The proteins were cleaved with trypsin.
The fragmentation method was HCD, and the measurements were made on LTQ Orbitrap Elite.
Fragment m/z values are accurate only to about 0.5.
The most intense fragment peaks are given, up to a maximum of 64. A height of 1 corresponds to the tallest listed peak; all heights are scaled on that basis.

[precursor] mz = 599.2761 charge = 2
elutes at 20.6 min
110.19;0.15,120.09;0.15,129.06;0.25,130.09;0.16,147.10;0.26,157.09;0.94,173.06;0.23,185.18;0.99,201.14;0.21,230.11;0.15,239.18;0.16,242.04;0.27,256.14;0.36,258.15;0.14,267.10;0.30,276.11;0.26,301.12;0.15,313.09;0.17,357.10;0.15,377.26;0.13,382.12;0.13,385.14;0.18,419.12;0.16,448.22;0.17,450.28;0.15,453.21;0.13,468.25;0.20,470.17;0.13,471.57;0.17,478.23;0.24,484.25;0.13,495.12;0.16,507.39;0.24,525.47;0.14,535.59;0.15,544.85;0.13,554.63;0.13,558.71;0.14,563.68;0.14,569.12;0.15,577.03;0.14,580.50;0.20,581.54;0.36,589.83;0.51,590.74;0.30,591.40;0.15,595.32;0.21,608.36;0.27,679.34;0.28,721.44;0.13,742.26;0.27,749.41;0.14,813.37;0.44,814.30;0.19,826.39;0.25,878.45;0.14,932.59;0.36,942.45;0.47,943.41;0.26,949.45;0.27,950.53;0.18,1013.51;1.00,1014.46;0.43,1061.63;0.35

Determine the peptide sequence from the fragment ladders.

At charge 2+, a precursor m/z of 599.2761 gives a neutral mass of 1196.538 Da.

From a start of water plus a proton (19.018), the y ions read from the C-terminal end:
y1 147.10: +128.08 = K/Q
y2 276.11: +129.01 = E
y4 448.22: +172.11 = possibly A + T, or D + G (order not shown)
y5 595.32: +147.10 = F
y6 742.26: +146.94 = maybe F, or M(+15.99)
y7 813.37: +71.11 = A
y8 942.45: +129.08 = E
y9 1013.51: +71.06 = A
MH+ minus the last y ion: 184.03 = possibly A + L/I, or P + S (order not shown)

b series | from N-terminus | start H+ (1.007):
b2 185.18: +184.17 = possibly A + L/I, or P + S (order not shown)
b3 256.14: +70.96 = A
b4 385.14: +129.00 = E

What the steps support is <184.17>AEA<146.94>F<172.11>E(K/Q); they leave the rest open.

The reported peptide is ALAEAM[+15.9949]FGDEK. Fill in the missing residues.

184.17 Da is AL, whose residues add up to 184.121.
146.94 Da is M[+15.9949], whose residues add up to 147.035.
172.11 Da is GD, whose residues add up to 172.048.
The peptide's calculated mass is 1196.538 Da.

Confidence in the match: 0.99
Marked peaks: imm. F 120.09, y1-H2O 129.06, y1 147.10, a2 157.09, b2 185.18, b3 256.14, y2-H2O 258.15, y2 276.11, b4 385.14, y4 448.22, y9 2+ 507.39, precursor-H2O 2+ 589.83, y5 595.32, y6 742.26, y7 813.37, y7 isotope 814.30, y8 942.45, y8 isotope 943.41, y9 1013.51, y9 isotope 1014.46